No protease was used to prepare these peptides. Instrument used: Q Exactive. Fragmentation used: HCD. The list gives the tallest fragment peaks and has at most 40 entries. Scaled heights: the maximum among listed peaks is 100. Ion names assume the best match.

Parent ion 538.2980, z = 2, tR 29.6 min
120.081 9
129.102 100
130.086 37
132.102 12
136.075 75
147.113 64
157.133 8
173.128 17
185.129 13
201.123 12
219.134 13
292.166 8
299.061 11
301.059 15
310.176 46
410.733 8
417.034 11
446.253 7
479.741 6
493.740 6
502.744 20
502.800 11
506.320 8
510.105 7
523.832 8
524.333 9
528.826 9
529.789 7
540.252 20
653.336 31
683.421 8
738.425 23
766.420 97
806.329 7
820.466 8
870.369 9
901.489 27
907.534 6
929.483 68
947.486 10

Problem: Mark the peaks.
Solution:
- 147.113: y1 +K
- 310.176: y2 +Y
- 540.252: b5
- 653.336: b6 +L
- 766.420: b7 +L
- 929.483: b8 +Y
- 129.102: y1-H2O
- 130.086: y1-NH3
- 292.166: y2-H2O
- 738.425: a7
- 901.489: a8
- 529.789: p-NH3^2
- 136.075: imm Y

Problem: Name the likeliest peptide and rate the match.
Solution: [-17.0265]-QSNARLLYK - 0.99

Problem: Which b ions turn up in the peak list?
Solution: b5, b6, b7 and b8.